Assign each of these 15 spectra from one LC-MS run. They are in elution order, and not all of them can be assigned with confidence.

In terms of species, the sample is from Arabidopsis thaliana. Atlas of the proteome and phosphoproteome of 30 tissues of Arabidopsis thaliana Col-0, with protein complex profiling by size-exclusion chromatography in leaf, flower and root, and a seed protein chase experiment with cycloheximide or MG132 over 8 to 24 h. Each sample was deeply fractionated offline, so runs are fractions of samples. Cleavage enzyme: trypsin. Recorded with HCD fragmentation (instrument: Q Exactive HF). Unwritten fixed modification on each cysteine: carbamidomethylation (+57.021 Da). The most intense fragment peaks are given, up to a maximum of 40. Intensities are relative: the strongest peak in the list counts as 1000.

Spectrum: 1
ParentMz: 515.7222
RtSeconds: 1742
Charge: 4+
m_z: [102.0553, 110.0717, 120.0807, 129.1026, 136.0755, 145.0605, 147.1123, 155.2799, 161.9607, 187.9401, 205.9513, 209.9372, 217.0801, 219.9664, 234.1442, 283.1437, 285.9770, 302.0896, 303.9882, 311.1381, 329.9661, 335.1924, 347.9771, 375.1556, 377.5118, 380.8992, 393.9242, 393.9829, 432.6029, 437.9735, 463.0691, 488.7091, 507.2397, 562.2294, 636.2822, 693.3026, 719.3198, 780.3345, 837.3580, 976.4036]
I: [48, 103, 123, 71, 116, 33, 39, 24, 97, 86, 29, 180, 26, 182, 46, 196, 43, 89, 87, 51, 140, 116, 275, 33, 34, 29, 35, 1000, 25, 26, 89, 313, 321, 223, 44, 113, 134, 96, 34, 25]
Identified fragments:
- 147.1123: y1
- 234.1442: y2
- 335.1924: y3
- 507.2397: y5
- 636.2822: y6
- 693.3026: y7
- 780.3345: y8
- 837.3580: y9
- 976.4036: b8
- 488.7091: b8++
- 562.2294: b9++
- 375.1556: b9+++
- 129.1026: y1-H2O
- 102.0553: imm E
- 110.0717: imm H
What it could be:
  DSLHHEEQM[+15.9949]VGSGEGDTSK isolated at M+1 [0.99]

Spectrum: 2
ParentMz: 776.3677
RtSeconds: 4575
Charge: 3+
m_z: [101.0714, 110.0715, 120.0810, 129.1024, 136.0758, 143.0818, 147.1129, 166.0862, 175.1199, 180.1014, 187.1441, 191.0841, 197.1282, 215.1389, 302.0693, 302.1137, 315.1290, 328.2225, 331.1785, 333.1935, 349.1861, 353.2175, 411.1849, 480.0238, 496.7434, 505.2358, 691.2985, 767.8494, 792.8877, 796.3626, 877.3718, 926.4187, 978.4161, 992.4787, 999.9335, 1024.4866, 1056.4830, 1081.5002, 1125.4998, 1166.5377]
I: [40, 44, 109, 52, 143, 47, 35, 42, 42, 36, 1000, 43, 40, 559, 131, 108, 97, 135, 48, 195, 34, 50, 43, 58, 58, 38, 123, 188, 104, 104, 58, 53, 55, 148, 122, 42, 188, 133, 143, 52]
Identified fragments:
- 147.1129: y1
- 333.1935: y2
- 505.2358: y4
- 796.3626: y6
- 992.4787: y8
- 496.7434: y8++
- 1166.5377: y10
- 926.4187: y16++
- 999.9335: y17++
- 1056.4830: y18++
- 215.1389: b2
- 328.2225: b3
- 129.1024: y1-H2O
- 197.1282: b2-H2O
- 1081.5002: b19-H2O++
- 187.1441: a2
- 302.1137: int(DW)
- 101.0714: imm Q
- 110.0715: imm H
- 136.0758: imm Y
What it could be:
  TLLM[+15.9949]GAEHQYSSPVYQGDWK isolated at M+1 [0.90]

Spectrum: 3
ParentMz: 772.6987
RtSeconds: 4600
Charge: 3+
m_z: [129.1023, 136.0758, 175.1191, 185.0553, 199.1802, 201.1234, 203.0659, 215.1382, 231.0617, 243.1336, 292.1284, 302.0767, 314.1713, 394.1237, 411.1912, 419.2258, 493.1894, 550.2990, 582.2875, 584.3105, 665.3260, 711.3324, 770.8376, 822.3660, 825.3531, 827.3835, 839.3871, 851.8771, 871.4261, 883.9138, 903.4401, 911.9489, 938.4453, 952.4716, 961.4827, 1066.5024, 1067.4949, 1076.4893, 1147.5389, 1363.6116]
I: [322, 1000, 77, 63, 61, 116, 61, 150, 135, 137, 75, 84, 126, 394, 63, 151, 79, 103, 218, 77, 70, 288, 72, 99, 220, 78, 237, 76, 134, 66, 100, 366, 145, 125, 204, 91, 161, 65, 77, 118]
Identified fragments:
- 419.2258: y4
- 582.2875: y5
- 711.3324: y6
- 839.3871: y7
- 952.4716: y8
- 1067.4949: y9
- 911.9489: y16++
- 961.4827: y17++
- 231.0617: b2
- 394.1237: b3
- 493.1894: b4
- 1076.4893: b9
- 1147.5389: b10
- 1363.6116: b12
- 129.1023: y1-H2O
- 201.1234: y2-NH3
- 822.3660: y7-NH3
- 411.1912: y7-H2O++
- 903.4401: y16-NH3++
- 203.0659: a2
- 136.0758: imm Y
What it could be:
  DDYVGLRQEATDLQEYSNAK isolated at M+1 [0.99]

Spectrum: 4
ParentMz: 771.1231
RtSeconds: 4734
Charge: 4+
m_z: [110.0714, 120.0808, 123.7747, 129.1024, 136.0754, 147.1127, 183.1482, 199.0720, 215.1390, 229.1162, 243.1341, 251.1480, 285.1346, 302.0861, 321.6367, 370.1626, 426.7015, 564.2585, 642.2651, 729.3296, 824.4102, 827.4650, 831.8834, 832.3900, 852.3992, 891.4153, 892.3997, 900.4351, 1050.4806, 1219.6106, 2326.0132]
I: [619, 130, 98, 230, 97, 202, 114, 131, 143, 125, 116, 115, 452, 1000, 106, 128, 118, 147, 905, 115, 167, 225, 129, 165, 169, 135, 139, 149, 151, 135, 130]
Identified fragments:
- 147.1127: y1
- 564.2585: y5
- 824.4102: y7
- 831.8834: y14++
- 900.4351: y15++
- 1219.6106: y21++
- 285.1346: b2
- 642.2651: b5
- 321.6367: b5++
- 370.1626: b6++
- 852.3992: b7
- 426.7015: b7++
- 129.1024: y1-H2O
- 891.4153: y15-H2O++
- 1050.4806: b9-H2O
- 215.1390: int(LE-CO)
- 243.1341: int(LE)
- 251.1480: int(IH)
- 110.0714: imm H
- 120.0808: imm F
- 832.3900: y14++ iso1
What it could be:
  HFNNEPLESVIHPIHDQTM[+15.9949]FLSDSQK isolated at M+2 [0.90]

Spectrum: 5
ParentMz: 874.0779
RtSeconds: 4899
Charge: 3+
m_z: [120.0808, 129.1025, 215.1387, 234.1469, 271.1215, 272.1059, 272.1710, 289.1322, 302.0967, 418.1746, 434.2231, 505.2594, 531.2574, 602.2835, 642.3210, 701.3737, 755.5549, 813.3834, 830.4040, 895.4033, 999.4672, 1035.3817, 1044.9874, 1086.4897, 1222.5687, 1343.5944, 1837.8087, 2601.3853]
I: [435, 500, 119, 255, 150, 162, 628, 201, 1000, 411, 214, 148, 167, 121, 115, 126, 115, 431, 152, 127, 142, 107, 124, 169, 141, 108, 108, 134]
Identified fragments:
- 234.1469: y2
- 434.2231: y4
- 505.2594: y5
- 642.3210: y6
- 813.3834: y8
- 999.4672: y9
- 1086.4897: y10
- 1343.5944: y12
- 895.4033: y16++
- 1044.9874: y19++
- 289.1322: b2
- 418.1746: b3
- 531.2574: b4
- 701.3737: b6
- 830.4040: b7
- 129.1025: y1-H2O
- 271.1215: b2-H2O
- 272.1059: b2-NH3
- 120.0808: imm F
What it could be:
  CKEIAVELFGEEQSWGNHAAESK isolated at M+1 [0.99]

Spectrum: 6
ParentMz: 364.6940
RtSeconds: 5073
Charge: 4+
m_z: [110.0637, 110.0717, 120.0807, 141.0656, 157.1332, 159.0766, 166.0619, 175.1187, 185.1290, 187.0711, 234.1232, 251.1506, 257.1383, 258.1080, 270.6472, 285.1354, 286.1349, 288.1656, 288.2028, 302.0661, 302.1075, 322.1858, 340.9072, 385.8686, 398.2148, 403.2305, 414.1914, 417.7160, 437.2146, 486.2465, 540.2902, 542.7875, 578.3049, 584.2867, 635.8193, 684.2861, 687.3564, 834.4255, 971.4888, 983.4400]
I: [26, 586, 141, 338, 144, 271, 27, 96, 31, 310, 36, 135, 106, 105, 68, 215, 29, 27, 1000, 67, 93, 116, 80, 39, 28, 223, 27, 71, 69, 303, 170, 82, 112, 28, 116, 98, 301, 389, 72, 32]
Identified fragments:
- 175.1187: y1
- 288.2028: y2
- 403.2305: y3
- 540.2902: y4
- 270.6472: y4++
- 687.3564: y5
- 834.4255: y6
- 417.7160: y6++
- 971.4888: y7
- 486.2465: y7++
- 542.7875: y8++
- 578.3049: y9++
- 385.8686: y9+++
- 635.8193: y10++
- 185.1290: b2
- 584.2867: b10++
- 157.1332: a2
- 159.0766: int(AD-CO)
- 187.0711: int(AD)
- 251.1506: int(LH)
- 257.1383: int(HF-CO)
- 258.1080: int(ADA)
- 285.1354: int(HF)
- 322.1858: int(ALH)
- 437.2146: int(DALH)
- 110.0717: imm H
- 120.0807: imm F
What it could be:
  IADALHFFHDLR isolated at M+1 [0.99]

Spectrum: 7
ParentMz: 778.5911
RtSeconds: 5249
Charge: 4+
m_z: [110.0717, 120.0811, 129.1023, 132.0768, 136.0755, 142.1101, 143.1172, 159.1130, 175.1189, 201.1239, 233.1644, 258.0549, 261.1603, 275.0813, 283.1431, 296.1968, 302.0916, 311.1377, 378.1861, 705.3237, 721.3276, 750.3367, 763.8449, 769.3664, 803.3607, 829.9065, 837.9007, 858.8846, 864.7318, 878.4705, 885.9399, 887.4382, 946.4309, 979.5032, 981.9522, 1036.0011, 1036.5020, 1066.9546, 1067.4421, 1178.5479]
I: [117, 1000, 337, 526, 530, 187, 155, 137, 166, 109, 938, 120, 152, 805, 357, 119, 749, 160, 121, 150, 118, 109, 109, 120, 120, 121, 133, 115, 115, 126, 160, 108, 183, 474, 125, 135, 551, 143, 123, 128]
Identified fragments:
- 175.1189: y1
- 261.1603: y4++
- 878.4705: y7
- 979.5032: y8
- 858.8846: y15++
- 981.9522: y17++
- 275.0813: b2
- 258.0549: b2-NH3
- 110.0717: imm H
- 120.0811: imm F
- 136.0755: imm Y
What it could be:
  NCSASALSYGHM[+15.9949]VDSFDDSATVEEFAKR isolated at M+1 [0.90]

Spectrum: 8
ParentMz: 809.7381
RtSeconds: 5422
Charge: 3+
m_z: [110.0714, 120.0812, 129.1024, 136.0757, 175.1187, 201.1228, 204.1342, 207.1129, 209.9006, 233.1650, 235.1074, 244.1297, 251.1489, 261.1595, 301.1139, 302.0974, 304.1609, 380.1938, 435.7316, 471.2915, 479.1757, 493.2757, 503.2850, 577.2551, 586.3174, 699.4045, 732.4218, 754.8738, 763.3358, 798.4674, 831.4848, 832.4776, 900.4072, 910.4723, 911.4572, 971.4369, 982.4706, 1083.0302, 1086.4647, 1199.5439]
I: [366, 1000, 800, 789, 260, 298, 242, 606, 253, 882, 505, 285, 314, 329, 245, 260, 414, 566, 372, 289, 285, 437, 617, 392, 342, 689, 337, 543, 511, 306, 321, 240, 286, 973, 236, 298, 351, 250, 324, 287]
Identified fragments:
- 175.1187: y1
- 304.1609: y2
- 577.2551: y5
- 763.3358: y6
- 900.4072: y7
- 971.4369: y8
- 1086.4647: y9
- 1199.5439: y10
- 754.8738: y13++
- 910.4723: y16++
- 235.1074: b2
- 479.1757: b4
- 207.1129: a2
- 244.1297: int(DK)
- 110.0714: imm H
- 120.0812: imm F
What it could be:
  SFEDKPTLPVILDAHWGSEER isolated at M+1 [0.99]

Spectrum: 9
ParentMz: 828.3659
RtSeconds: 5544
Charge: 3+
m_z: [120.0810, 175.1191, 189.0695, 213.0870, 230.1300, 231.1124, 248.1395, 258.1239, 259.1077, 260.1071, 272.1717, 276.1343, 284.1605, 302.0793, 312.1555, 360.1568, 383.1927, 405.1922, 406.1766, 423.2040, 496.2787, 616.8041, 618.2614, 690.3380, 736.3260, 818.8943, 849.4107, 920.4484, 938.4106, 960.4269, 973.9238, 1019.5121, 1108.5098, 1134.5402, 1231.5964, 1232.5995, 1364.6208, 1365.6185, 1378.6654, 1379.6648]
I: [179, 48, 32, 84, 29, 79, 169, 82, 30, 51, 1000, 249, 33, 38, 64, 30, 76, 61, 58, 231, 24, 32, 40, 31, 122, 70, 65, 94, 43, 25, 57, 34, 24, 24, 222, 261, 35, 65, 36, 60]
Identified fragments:
- 938.4106: y16++
- 973.9238: y17++
- 189.0695: b2
- 260.1071: b3
- 120.0810: imm F
What it could be:
  GMAYIAGGEYDDARNDFNMMIK isolated at M+1 [0.60]
  other [0.40]

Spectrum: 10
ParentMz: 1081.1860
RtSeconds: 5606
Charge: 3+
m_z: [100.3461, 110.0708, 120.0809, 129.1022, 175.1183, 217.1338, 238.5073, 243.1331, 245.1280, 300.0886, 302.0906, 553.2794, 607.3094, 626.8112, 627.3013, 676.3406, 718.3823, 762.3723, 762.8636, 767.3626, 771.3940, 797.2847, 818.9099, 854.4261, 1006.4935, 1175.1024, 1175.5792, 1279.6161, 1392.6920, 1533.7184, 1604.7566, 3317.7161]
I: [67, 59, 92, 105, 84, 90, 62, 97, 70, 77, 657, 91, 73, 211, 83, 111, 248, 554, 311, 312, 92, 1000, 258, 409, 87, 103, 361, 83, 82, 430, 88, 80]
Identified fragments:
- 1006.4935: y8
- 1533.7184: y13
- 767.3626: y13++
- 1604.7566: y14
- 553.2794: b10++
- 626.8112: b11++
- 676.3406: b12++
- 762.3723: b14++
- 818.9099: b15++
- 854.4261: b16++
- 129.1022: y1-H2O
- 607.3094: y5-H2O
- 110.0708: imm H
- 120.0809: imm F
What it could be:
  RQAEGPEHTVFVGDLAPDVTDHMLTETFK isolated at M+1 [0.90]

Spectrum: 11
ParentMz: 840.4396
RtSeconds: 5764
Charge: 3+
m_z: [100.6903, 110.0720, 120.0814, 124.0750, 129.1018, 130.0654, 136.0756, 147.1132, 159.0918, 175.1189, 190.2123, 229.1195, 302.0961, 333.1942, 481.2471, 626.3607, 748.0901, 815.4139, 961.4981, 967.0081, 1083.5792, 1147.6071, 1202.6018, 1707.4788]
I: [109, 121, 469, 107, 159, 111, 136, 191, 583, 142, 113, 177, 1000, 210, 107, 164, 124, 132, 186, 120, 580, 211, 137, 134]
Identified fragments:
- 147.1132: y1
- 333.1942: y2
- 961.4981: y7
- 481.2471: y7++
- 1147.6071: y9
- 1202.6018: y19++
- 626.3607: b5
- 1083.5792: b9
- 129.1018: y1-H2O
- 159.0918: imm W
What it could be:
  LRNEILQTDWTSVIEKEEWK isolated at M+2 [0.90]

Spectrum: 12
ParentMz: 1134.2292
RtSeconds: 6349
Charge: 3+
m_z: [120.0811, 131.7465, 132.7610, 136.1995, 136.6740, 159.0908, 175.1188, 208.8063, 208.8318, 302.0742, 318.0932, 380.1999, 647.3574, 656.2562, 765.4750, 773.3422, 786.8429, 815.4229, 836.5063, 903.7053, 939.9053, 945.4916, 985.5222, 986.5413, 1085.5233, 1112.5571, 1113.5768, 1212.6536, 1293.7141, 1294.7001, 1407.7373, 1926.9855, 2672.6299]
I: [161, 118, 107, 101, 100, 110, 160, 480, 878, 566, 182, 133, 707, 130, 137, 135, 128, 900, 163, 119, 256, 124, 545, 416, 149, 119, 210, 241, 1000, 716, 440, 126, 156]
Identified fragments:
- 175.1188: y1
- 765.4750: y6
- 836.5063: y7
- 1293.7141: y11
- 647.3574: y11++
- 1407.7373: y12
- 318.0932: b3
- 939.9053: b17++
- 120.0811: imm F
What it could be:
  DSDFSFVEGTHEQSLQALNPSCLALLNHLR isolated at M+2 [0.60]
  other [0.40]

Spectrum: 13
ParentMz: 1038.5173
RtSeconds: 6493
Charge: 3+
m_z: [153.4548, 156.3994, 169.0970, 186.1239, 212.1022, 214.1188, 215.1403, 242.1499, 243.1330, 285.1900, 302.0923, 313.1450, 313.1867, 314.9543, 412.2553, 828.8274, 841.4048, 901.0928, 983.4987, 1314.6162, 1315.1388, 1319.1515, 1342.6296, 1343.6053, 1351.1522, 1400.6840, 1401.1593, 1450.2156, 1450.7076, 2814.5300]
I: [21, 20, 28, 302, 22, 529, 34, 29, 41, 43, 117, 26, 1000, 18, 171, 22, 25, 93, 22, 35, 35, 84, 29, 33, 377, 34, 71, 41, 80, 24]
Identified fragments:
- 1351.1522: y24++
- 1400.6840: y25++
- 1450.2156: y26++
- 214.1188: b2
- 313.1867: b3
- 412.2553: b4
- 1319.1515: y24-CH4SO++
- 1342.6296: y24-NH3++
- 186.1239: a2
- 285.1900: a3
- 212.1022: int(PN)
- 215.1403: int(LT)
- 243.1330: int(LE)
- 1450.7076: y26++ iso1
What it could be:
  NVVVPNLESAIDEEKDVTHSALM[+15.9949]DLTEK isolated at M+1 [0.60]
  other [0.40]

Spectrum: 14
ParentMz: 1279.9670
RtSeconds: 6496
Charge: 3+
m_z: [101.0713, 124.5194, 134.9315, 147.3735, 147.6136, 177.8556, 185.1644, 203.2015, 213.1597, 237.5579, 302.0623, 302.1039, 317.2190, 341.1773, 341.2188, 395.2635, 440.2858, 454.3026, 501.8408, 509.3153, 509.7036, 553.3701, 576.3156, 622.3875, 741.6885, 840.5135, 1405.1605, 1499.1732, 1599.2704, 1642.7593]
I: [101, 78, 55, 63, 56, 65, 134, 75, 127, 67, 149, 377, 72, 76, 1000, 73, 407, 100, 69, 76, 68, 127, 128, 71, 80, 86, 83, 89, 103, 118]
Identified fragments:
- 317.2190: y3
- 576.3156: y5
- 213.1597: b2
- 341.2188: b3
- 440.2858: b4
- 553.3701: b5
- 840.5135: b8
- 622.3875: b6-H2O
- 185.1644: a2
- 454.3026: int(LQVL)
- 101.0713: imm Q
What it could be:
  VLQVLSSLTSTIDDSNVGTDKETDQEEQNIMQGLK isolated at M+2 [0.30]
  VLQVLSSLTSTIDDSN[+0.9840]VGTDKETDQEEQNIMQGLK isolated at M+1 [0.10]
  VLQVLSSLTSTIDDSNVGTDKETDQEEQN[+0.9840]IMQGLK isolated at M+1 [0.10]
  other [0.50]
The 1 Da shift has two readings: isotope or deamidation.

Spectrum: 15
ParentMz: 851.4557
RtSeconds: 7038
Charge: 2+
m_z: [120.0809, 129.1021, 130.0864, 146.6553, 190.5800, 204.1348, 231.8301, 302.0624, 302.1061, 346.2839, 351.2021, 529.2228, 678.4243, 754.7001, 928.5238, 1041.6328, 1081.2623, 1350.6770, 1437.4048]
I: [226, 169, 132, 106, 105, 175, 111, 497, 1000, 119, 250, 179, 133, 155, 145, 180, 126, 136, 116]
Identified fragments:
- 204.1348: y2
- 351.2021: y3
- 678.4243: y6
- 1041.6328: y9
- 529.2228: b5
- 129.1021: y1-H2O
- 130.0864: y1-NH3
- 120.0809: imm F
What it could be:
  ADDNLMLLHTILFGK isolated at M+1 [0.90]